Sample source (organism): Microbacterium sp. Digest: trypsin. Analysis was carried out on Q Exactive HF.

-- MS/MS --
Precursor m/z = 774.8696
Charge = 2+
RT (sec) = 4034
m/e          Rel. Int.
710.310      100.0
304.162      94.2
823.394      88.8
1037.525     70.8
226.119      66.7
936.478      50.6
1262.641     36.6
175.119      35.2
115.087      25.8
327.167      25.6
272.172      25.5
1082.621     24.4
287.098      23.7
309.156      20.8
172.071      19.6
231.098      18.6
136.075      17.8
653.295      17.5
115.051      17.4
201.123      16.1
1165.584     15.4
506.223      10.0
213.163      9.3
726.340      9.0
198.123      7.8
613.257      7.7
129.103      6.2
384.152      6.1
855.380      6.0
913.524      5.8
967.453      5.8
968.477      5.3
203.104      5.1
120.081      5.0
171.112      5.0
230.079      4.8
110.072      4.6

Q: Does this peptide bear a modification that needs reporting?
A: Nope.

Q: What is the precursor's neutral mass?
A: Applying (m/z − 1.00728) × 2 yields 1547.725 Da.

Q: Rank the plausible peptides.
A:
  GGGDPQTLLGFSDER 99%

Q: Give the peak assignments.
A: 710.310 is y6; 304.162 is y2; 823.394 is y7; 1037.525 is y9; 226.119 is internal PQ; 936.478 is y8; 1262.641 is y11; 175.119 is y1; 327.167 is internal PQT; 287.098 is b4; 309.156 is internal PQT-H2O; 172.071 is b3; 653.295 is y5; 115.051 is b2; 1165.584 is y10; 506.223 is y4; 726.340 is b8; 198.123 is internal PQ-CO; 613.257 is b7; 384.152 is b5; 120.081 is immonium F; 171.112 is internal LG; 230.079 is internal GGD